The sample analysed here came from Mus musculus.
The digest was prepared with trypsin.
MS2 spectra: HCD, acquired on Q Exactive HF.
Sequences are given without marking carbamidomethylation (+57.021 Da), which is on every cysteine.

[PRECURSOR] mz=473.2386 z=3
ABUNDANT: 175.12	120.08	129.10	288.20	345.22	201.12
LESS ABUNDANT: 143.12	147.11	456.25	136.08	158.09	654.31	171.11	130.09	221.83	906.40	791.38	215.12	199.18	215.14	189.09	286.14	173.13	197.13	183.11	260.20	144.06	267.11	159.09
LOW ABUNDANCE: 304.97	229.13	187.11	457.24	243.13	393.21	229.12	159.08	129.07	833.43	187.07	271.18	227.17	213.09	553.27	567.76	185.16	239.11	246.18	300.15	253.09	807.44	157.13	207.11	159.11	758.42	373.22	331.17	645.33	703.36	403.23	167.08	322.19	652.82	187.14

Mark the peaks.
175.12 y1 +R; 553.27 y4 +QSY; 654.31 y5 +T; 791.38 y6 +H; 906.40 y7 +D; 567.76 y9++ +DI; 652.82 y11++ +GI; 171.11 b2 +LG; 158.09 y1-NH3; 143.12 a2; 286.14 int GID; 136.08 immonium Y

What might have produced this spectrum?
1. LGIDIDHTQSYR - 0.99

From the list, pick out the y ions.
y1, y4, y5, y6, y7, y9 and y11.

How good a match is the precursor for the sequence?
Against the calculated m/z of 473.2405, the error is -4.1 ppm.

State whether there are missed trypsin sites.
No site was missed.